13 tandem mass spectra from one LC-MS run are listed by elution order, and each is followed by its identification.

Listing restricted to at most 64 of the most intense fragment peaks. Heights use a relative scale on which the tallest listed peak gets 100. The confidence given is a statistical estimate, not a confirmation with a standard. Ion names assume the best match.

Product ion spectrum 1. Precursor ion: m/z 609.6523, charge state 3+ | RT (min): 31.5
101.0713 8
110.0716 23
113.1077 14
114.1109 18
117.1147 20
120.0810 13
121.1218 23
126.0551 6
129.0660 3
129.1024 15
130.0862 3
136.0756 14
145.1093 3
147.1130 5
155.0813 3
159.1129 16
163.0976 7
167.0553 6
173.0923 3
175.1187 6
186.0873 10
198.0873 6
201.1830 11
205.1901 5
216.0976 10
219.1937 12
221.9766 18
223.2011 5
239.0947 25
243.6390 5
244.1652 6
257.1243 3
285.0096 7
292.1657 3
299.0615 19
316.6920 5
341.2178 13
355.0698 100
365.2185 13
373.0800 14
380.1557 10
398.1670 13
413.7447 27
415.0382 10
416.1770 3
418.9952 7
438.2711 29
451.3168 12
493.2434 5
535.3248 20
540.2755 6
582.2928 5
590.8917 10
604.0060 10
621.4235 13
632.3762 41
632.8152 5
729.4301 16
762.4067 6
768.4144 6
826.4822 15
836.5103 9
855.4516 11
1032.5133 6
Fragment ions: imm. Q at 101.0713, y1-H2O at 129.1024, y1-NH3 at 130.0862, y1 at 147.1130, a2 at 173.0923, y2 at 244.1652, internal AGQ at 257.1243, internal PPP at 292.1657, y6²⁺ at 316.6920, y3 at 341.2178, y7²⁺ at 365.2185, b4-H2O at 398.1670, y8²⁺ at 413.7447, b4 at 416.1770, y4 at 438.2711, y5 at 535.3248, b6-H2O at 582.2928, y6 at 632.3762, y7 at 729.4301, y8 at 826.4822
Candidates, best first:
1. EANTLAGQSQPPPPPPPK at M+1 (prob. 0.90)
Calculated monoisotopic mass: 1824.9370 Da
Order not shown by the fragments: E1-T4, L5-Q10

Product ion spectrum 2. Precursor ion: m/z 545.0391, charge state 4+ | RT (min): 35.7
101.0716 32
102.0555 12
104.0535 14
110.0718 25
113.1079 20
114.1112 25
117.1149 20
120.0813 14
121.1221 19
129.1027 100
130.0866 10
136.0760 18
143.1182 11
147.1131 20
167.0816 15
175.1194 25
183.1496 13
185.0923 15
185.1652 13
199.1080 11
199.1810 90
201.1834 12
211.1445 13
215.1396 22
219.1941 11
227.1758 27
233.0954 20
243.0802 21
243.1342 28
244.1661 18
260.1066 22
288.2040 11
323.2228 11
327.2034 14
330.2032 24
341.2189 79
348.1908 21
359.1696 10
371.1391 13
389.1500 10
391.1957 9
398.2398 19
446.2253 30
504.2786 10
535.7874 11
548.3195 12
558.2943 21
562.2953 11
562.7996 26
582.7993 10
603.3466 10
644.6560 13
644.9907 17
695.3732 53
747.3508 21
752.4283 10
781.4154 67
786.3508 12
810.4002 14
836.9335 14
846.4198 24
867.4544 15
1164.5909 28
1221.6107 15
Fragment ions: imm. Q at 101.0716, imm. E at 102.0555, imm. M at 104.0535, y1-H2O at 129.1027, y1-NH3 at 130.0866, y1 at 147.1131, a2 at 199.1810, b2 at 227.1758, y2 at 244.1661, internal PTK at 327.2034, y3 at 341.2189, y6²⁺ at 348.1908, internal EMQ-H2O at 371.1391, internal EMQ at 389.1500, internal PTKA at 398.2398, y10²⁺ at 582.7993, b17³⁺ at 644.9907, y6 at 695.3732, y14²⁺ at 781.4154, y7 at 810.4002, y15-NH3²⁺ at 836.9335, y10 at 1164.5909, b11-NH3 at 1221.6107
Candidates, best first:
1. LLEMQPTKAPEKDPEQPPK at M+1 (prob. 0.90)
Calculated monoisotopic mass: 2175.1246 Da
Order not shown by the fragments: E3-Q5, P6-A9, P10-K12, P14-Q16

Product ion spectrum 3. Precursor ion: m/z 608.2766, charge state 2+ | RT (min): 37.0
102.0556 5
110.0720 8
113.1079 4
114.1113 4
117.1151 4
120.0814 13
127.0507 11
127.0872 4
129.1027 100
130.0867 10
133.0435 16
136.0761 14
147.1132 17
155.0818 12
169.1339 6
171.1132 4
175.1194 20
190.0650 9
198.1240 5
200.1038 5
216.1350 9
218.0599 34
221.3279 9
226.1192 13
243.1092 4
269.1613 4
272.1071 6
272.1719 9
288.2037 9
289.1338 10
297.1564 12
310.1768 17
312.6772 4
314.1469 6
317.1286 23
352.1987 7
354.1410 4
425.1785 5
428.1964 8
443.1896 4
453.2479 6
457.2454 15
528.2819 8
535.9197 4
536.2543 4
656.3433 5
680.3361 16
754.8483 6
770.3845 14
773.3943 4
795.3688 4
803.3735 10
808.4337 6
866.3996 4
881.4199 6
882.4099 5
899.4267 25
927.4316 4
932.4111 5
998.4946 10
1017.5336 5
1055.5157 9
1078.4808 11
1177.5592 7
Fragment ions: imm. E at 102.0556, imm. F at 120.0814, y1-H2O at 129.1027, y1-NH3 at 130.0867, a1 at 133.0435, imm. Y at 136.0761, y1 at 147.1132, a2 at 190.0650, b2 at 218.0599, a3 at 289.1338, y2 at 310.1768, internal NQA at 314.1469, b3 at 317.1286, internal ENQA at 443.1896, y3 at 457.2454, y4 at 528.2819, y5 at 656.3433, y6 at 770.3845, y7-H2O at 881.4199, y7 at 899.4267, y8 at 998.4946, y9 at 1055.5157
Candidates, best first:
1. C[+57.0215]GVENQAFYK (prob. 0.99)
Calculated monoisotopic mass: 1214.5390 Da
Order not shown by the fragments: none

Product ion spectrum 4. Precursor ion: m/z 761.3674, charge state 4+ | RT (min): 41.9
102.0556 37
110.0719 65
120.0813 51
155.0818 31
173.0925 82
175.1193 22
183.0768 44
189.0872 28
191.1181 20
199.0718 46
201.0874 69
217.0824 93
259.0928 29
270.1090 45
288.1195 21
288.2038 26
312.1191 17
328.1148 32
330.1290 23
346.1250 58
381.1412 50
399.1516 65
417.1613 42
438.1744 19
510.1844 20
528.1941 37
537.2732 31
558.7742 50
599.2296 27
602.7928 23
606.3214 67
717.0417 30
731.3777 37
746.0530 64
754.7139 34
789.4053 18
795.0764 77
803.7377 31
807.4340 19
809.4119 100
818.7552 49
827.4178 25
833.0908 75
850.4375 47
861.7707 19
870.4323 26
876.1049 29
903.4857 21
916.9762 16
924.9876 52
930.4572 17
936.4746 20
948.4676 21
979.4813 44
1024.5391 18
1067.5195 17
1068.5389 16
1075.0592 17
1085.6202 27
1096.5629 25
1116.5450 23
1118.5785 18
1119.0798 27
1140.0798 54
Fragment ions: a1 at 102.0556, imm. H at 110.0719, imm. F at 120.0813, a2 at 173.0925, y1 at 175.1193, b2-H2O at 183.0768, internal SE-CO at 189.0872, internal SE-H2O at 199.0718, b2 at 201.0874, internal SE at 217.0824, internal EE at 259.0928, b3-H2O at 270.1090, b3 at 288.1195, internal EEA-H2O at 312.1191, internal SEE-H2O at 328.1148, internal EEA at 330.1290, internal SEE at 346.1250, b4-H2O at 399.1516, b4 at 417.1613, b5-H2O at 528.1941, y10²⁺ at 558.7742, b6-H2O at 599.2296, y6 at 606.3214, y21³⁺ at 731.3777, y15-H2O²⁺ at 789.4053, y23³⁺ at 809.4119, y24³⁺ at 833.0908, y8 at 850.4375, y25³⁺ at 876.1049, y17²⁺ at 924.9876, y9 at 979.4813, y19²⁺ at 1024.5391, y21²⁺ at 1096.5629, y10 at 1116.5450, y22²⁺ at 1140.0798
Candidates, best first:
1. EASEEAFSGSAQPRPPSVVHESR[+0.9840]SAVSSR (prob. 0.99)
Calculated monoisotopic mass: 3041.4439 Da
Order not shown by the fragments: E1-A2, G9-S10, A11-Q12, P13-V19, S22-R23, S24-S28

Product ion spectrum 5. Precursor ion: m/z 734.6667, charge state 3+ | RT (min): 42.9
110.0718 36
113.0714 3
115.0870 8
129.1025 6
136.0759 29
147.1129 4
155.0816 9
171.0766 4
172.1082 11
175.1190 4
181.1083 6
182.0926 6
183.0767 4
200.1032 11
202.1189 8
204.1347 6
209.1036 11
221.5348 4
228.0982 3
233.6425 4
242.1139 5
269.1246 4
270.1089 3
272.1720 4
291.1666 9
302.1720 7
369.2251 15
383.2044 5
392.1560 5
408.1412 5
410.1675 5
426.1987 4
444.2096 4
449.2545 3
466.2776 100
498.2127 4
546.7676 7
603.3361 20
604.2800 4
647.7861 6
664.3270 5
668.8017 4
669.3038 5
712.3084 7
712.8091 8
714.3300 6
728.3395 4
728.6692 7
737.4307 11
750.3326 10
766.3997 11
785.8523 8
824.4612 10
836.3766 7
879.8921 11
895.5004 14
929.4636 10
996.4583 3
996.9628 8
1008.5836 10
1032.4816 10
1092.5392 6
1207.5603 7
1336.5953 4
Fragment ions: imm. H at 110.0718, imm. Y at 136.0759, a2 at 172.1082, y1 at 175.1190, b2-H2O at 182.0926, b2-NH3 at 183.0767, b2 at 200.1032, y4²⁺ at 233.6425, b3-H2O at 269.1246, b3-NH3 at 270.1089, y2 at 272.1720, y5²⁺ at 302.1720, y3 at 369.2251, internal YED at 408.1412, y4-NH3 at 449.2545, y4 at 466.2776, y8²⁺ at 546.7676, y5 at 603.3361, y9²⁺ at 604.2800, y10²⁺ at 668.8017, y10²⁺ M+1 at 669.3038, p-H2O³⁺ at 728.6692, y11²⁺ at 750.3326, y6 at 766.3997, y12²⁺ at 785.8523, y13²⁺ at 836.3766, y14²⁺ at 879.8921, y7 at 929.4636, y9 at 1207.5603, y10 at 1336.5953
Candidates, best first:
1. QASR[+0.9840]STAYEDYYYHPPPR (prob. 0.90)
2. Q[+0.9840]ASRSTAYEDYYYHPPPR (prob. 0.05)
Calculated monoisotopic mass: 2200.9814 Da
Order not shown by the fragments: Q1-A2, S3-R4

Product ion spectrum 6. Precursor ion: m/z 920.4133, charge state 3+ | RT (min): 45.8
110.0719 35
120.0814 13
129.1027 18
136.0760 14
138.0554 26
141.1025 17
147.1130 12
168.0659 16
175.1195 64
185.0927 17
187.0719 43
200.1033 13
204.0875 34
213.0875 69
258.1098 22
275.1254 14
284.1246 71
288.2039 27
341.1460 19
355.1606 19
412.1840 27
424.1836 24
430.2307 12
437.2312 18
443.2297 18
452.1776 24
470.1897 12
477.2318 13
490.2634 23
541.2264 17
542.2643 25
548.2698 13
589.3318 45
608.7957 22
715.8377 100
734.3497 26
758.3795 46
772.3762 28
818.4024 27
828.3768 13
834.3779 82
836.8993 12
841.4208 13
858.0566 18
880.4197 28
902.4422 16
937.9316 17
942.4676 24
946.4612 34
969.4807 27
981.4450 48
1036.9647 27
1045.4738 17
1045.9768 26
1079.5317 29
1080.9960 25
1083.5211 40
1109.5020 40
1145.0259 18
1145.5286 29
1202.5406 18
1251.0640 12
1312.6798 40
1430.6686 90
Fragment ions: imm. H at 110.0719, imm. Y at 136.0760, y1 at 175.1195, internal PS at 185.0927, b2 at 187.0719, internal AQ at 200.1033, internal PD at 213.0875, b3 at 258.1098, internal DAP at 284.1246, internal PDAG at 341.1460, b4 at 355.1606, internal PDAGA at 412.1840, b5-H2O at 452.1776, b5 at 470.1897, y4 at 490.2634, b6 at 541.2264, y9²⁺ at 542.2643, y5 at 589.3318, y12²⁺ at 715.8377, y13²⁺ at 772.3762, y7 at 818.4024, y23³⁺ at 834.3779, y14²⁺ at 836.8993, y24³⁺ at 858.0566, y15²⁺ at 880.4197, y16²⁺ at 937.9316, y8 at 946.4612, y17²⁺ at 981.4450, y18-NH3²⁺ at 1036.9647, y18²⁺ at 1045.4738, y18²⁺ M+1 at 1045.9768, y19²⁺ at 1080.9960, y9 at 1083.5211, y20²⁺ at 1109.5020, y21²⁺ at 1145.0259, y21²⁺ M+1 at 1145.5286, y22²⁺ at 1202.5406, y23²⁺ at 1251.0640, y12 at 1430.6686
Candidates, best first:
1. ADAPDAGAQSDSELPSYHQNDVSLDR at M+1 (prob. 0.90)
Calculated monoisotopic mass: 2757.2114 Da
Order not shown by the fragments: A1-D2, P15-Y17, N20-D21, S23-D25

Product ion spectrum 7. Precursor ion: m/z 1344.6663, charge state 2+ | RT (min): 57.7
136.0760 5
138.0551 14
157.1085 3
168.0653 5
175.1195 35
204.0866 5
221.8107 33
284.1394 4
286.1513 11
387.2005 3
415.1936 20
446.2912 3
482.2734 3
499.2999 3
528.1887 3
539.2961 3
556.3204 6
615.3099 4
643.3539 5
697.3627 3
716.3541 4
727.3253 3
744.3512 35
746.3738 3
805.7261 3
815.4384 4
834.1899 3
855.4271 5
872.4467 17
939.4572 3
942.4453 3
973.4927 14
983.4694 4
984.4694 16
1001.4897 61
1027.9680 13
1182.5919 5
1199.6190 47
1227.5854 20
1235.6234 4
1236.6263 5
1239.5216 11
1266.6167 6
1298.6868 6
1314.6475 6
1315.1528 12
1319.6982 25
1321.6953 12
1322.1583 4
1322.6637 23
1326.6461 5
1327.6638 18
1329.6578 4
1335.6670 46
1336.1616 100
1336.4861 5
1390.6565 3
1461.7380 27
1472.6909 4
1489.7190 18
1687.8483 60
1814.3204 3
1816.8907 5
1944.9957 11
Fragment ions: imm. Y at 136.0760, y1-H2O at 157.1085, y1 at 175.1195, internal PW at 284.1394, b2 at 286.1513, a3 at 387.2005, b3 at 415.1936, y5-NH3 at 482.2734, y5 at 499.2999, y6-NH3 at 539.2961, y6 at 556.3204, b5 at 615.3099, y7 at 643.3539, a6 at 716.3541, b6-NH3 at 727.3253, b6 at 744.3512, y9 at 815.4384, b7-NH3 at 855.4271, b7 at 872.4467, a8 at 973.4927, b8-NH3 at 984.4694, b8 at 1001.4897, y12-NH3 at 1182.5919, y12 at 1199.6190, b10 at 1227.5854, y23²⁺ at 1266.6167, y13 at 1298.6868, p-H2O²⁺ at 1335.6670, p-NH3²⁺ at 1336.1616, b11 at 1390.6565, y14 at 1461.7380, b12-NH3 at 1472.6909, b12 at 1489.7190, y16 at 1687.8483, y17 at 1816.8907, y18 at 1944.9957
Candidates, best first:
1. REESLEKEPEYVPWTATSGPGGIR (prob. 0.99)
Calculated monoisotopic mass: 2687.3191 Da
Order not shown by the fragments: S4-L5, P9-E10, P13-T15, A16-T17, P20-I23

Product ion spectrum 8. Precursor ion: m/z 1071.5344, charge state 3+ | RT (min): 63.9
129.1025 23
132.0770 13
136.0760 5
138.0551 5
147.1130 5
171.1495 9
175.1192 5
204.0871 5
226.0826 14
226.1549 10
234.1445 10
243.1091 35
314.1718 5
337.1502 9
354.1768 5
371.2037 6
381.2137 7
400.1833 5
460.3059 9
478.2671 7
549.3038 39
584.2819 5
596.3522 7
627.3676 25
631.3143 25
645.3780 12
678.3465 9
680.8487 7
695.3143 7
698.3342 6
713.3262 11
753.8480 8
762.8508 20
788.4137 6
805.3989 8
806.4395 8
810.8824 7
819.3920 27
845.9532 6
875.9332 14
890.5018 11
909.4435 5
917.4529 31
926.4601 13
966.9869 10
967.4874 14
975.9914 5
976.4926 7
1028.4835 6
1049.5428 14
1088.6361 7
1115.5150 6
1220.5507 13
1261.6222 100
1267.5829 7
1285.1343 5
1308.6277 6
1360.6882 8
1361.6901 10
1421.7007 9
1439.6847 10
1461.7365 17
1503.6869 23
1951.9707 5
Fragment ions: y1-H2O at 129.1025, y1 at 147.1130, b2-NH3 at 226.0826, internal KP at 226.1549, y2 at 234.1445, b2 at 243.1091, b3-NH3 at 354.1768, b3 at 371.2037, y3 at 381.2137, y5 at 549.3038, internal PDGWK at 584.2819, b5 at 596.3522, y11²⁺ at 631.3143, y6 at 678.3465, y12²⁺ at 680.8487, b12²⁺ at 698.3342, internal PDGWKE at 713.3262, b13-H2O²⁺ at 753.8480, b13²⁺ at 762.8508, y7 at 806.4395, b14-NH3²⁺ at 810.8824, b14²⁺ at 819.3920, b15²⁺ at 875.9332, b16-H2O²⁺ at 917.4529, b16²⁺ at 926.4601, b17-H2O²⁺ at 966.9869, b17-NH3²⁺ at 967.4874, b17²⁺ at 975.9914, b17²⁺ M+1 at 976.4926, y9 at 1049.5428, y11 at 1261.6222, b11 at 1308.6277, y12 at 1360.6882, y12 M+1 at 1361.6901, y13 at 1461.7365
Candidates, best first:
1. NQKPKPENQDESELLTVPDGWKEPAFSK at M+1 (prob. 0.90)
Calculated monoisotopic mass: 3210.5833 Da
Order not shown by the fragments: N1-Q2, P4-K5, P6-E11, P18-D19, G20-W21, P24-A25

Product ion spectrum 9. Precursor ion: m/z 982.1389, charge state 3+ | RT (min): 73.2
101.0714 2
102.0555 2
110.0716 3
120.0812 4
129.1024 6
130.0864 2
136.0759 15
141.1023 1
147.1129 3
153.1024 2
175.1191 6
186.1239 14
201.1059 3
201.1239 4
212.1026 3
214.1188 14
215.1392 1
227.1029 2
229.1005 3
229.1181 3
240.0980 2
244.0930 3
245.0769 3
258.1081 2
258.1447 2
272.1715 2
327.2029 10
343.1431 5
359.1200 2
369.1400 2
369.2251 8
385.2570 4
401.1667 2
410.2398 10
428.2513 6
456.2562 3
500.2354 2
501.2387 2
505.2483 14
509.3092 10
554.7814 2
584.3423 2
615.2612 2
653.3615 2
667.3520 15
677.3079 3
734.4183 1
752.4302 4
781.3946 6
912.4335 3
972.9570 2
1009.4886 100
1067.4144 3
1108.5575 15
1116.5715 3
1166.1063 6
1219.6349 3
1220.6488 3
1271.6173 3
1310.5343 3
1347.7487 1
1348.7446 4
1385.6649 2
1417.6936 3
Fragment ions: imm. E at 102.0555, imm. Y at 136.0759, y1 at 175.1191, a2 at 186.1239, internal PM-CO at 201.1059, internal TV at 201.1239, internal NP at 212.1026, b2 at 214.1188, internal LT at 215.1392, internal PM at 229.1005, internal LD at 229.1181, internal EN at 244.0930, internal DE at 245.0769, internal TVG at 258.1447, y2 at 272.1715, b3 at 327.2029, internal PMN at 343.1431, internal DEN at 359.1200, y3 at 369.2251, b4-H2O at 410.2398, b4 at 428.2513, y4 at 456.2562, y9²⁺ at 505.2483, b5-H2O at 509.3092, y10²⁺ at 554.7814, b6 at 584.3423, b7-H2O at 653.3615, y6 at 667.3520, b8-H2O at 752.4302, y7 at 781.3946, y8 at 912.4335, y9 at 1009.4886, y10 at 1108.5575, y11 at 1271.6173, y12 at 1385.6649
Candidates, best first:
1. NVLTVGSVSSEELDENYVPMNPNSPPR (prob. 0.99)
Calculated monoisotopic mass: 2943.3920 Da
Order not shown by the fragments: N1-V2, V5-G6, S7-E15, P22-N23

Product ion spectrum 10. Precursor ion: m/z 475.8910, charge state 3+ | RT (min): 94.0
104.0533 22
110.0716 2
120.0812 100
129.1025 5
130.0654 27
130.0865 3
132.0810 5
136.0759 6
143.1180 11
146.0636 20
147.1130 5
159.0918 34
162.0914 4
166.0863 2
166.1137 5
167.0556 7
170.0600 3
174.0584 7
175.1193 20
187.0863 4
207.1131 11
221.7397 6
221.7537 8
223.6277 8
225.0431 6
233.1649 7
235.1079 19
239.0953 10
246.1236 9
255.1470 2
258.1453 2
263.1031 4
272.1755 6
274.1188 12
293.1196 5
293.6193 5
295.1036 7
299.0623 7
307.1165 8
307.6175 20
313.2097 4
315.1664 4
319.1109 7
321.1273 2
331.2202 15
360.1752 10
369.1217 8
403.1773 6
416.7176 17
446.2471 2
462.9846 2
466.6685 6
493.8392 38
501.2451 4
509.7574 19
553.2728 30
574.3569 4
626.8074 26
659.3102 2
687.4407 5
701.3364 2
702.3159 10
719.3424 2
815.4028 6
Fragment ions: imm. M at 104.0533, imm. F at 120.0812, a1 at 146.0636, imm. W at 159.0918, y2²⁺ at 166.1137, b1 at 174.0584, y1 at 175.1193, internal FS-CO at 207.1131, y3²⁺ at 223.6277, internal FS at 235.1079, internal SW-CO at 246.1236, internal SW at 274.1188, y2-H2O at 313.2097, b2 at 321.1273, y2 at 331.2202, y6²⁺ at 360.1752, y7²⁺ at 416.7176, y3 at 446.2471, y8-NH3²⁺ at 501.2451, y8²⁺ at 509.7574, y9²⁺ at 553.2728, y10²⁺ at 626.8074, y6-H2O at 701.3364, y6-NH3 at 702.3159, y6 at 719.3424, y7-NH3 at 815.4028
Candidates, best first:
1. [+42.0106]-MFSWLGTDDRR (prob. 0.99)
Calculated monoisotopic mass: 1424.6507 Da
Order not shown by the fragments: G6-D8

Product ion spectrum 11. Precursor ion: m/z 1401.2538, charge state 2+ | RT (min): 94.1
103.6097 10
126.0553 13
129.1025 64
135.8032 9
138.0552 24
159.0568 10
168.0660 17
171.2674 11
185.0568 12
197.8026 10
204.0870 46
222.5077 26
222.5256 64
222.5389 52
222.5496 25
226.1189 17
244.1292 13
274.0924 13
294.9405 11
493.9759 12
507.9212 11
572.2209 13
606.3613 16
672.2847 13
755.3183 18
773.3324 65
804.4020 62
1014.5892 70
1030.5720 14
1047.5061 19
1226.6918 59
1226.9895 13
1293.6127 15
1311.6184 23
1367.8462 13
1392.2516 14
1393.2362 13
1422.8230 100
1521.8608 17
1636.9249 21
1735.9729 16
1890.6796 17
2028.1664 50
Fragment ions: b2-H2O at 185.0568, internal DK at 244.1292, internal PPVVNV at 606.3613, b6 at 672.2847, b7-H2O at 755.3183, b7 at 773.3324, y8 at 804.4020, y20²⁺ at 1014.5892, y10 at 1030.5720, y12 at 1226.6918, y14 at 1422.8230, y20 at 2028.1664
Candidates, best first:
1. DSDKPETPPVVNVPVPVLIGPISGMSR at M+1 (prob. 0.90)
Calculated monoisotopic mass: 2799.4841 Da
Order not shown by the fragments: D1-E6, P8-V13, P14-V15, P16-V17, G20-R27

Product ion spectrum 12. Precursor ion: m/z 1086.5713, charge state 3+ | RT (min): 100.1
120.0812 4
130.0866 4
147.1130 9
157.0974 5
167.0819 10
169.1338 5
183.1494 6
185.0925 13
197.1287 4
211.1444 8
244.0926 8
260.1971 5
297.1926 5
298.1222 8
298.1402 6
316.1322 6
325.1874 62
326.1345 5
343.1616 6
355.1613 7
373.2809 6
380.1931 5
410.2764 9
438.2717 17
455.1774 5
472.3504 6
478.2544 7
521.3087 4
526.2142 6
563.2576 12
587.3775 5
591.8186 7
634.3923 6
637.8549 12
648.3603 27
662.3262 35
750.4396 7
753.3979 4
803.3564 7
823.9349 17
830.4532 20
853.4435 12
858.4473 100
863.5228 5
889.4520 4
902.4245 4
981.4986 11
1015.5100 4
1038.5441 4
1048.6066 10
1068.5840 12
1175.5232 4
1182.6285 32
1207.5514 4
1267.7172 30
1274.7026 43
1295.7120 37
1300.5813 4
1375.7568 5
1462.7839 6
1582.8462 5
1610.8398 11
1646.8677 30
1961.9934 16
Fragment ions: y1-NH3 at 130.0866, y1 at 147.1130, internal PS-CO at 157.0974, internal PS-H2O at 167.0819, internal VP-CO at 169.1338, internal PL-CO at 183.1494, internal PS at 185.0925, internal VP at 197.1287, internal PL at 211.1444, y2 at 260.1971, internal PSM-H2O at 298.1222, internal PSM at 316.1322, internal PLN at 325.1874, y3 at 373.2809, b6²⁺ at 380.1931, internal PLNI at 438.2717, y4 at 472.3504, b8²⁺ at 478.2544, internal PVPLN at 521.3087, b4 at 563.2576, y5 at 587.3775, b10²⁺ at 591.8186, internal PVPLNI at 634.3923, y11²⁺ at 637.8549, b11²⁺ at 648.3603, b5 at 662.3262, y6 at 750.4396, y15²⁺ at 823.9349, a7 at 830.4532, b7 at 858.4473, y7 at 863.5228, y16²⁺ at 889.4520, y18²⁺ at 981.4986, y9 at 1048.6066, b9 at 1068.5840, b10 at 1182.6285, a11 at 1267.7172, y11 at 1274.7026, b11 at 1295.7120, y12 at 1375.7568, y13 at 1462.7839, a14 at 1582.8462, b14 at 1610.8398, y15 at 1646.8677, y18 at 1961.9934
Candidates, best first:
1. NRYEVPVPLNIPSMPSSTPEGQLYDVLIK at M+1 (prob. 0.90)
Calculated monoisotopic mass: 3255.6850 Da
Order not shown by the fragments: N1-E4, P12-S13, P15-S16, P19-E20, G21-Q22

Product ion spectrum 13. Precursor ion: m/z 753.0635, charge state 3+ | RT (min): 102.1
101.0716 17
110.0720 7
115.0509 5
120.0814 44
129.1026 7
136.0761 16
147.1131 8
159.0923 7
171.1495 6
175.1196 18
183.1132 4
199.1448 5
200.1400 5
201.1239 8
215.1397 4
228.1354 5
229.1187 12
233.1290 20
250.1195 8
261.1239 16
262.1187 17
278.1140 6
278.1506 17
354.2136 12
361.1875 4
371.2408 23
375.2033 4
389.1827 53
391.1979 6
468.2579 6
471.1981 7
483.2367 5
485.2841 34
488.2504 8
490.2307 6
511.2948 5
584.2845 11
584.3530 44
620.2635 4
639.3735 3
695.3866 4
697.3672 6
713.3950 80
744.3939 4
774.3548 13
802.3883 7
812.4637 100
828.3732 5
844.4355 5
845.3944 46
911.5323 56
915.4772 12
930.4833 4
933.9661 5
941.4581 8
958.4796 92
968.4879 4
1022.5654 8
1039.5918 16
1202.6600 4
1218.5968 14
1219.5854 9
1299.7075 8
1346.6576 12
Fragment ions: imm. Q at 101.0716, imm. H at 110.0720, b1 at 115.0509, imm. F at 120.0814, imm. Y at 136.0761, internal VV-CO at 171.1495, y1 at 175.1196, internal VV at 199.1448, internal QV-CO at 200.1400, internal LD-CO at 201.1239, internal QV at 228.1354, internal LD at 229.1187, internal PY-CO at 233.1290, internal PY at 261.1239, b2 at 262.1187, y3-NH3 at 354.2136, y3 at 371.2408, b3 at 375.2033, internal PYQ at 389.1827, internal YQV at 391.1979, y4-NH3 at 468.2579, internal DFHA at 471.1981, y4 at 485.2841, internal PYQV at 488.2504, b4 at 490.2307, y9-H2O²⁺ at 511.2948, y5 at 584.3530, y6-H2O at 695.3866, y6 at 713.3950, b6 at 774.3548, y7 at 812.4637, b7 at 845.3944, y8 at 911.5323, a8 at 930.4833, b8 at 958.4796, y9-NH3 at 1022.5654, y9 at 1039.5918, y10 at 1202.6600, b10 at 1218.5968, y11 at 1299.7075, b11 at 1346.6576
Candidates, best first:
1. [+43.0058]-AFLDFHALPYQVVEVNPVR (prob. 0.99)
Calculated monoisotopic mass: 2256.1691 Da
Order not shown by the fragments: F5-H6, P17-V18

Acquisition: The biological material was derived from Homo sapiens. Conditions of this sample: material: kidney tissue; method: LC-MS/MS, Q Exactive HF. The peptides come from proteins digested with trypsin. Ions fragmented via HCD.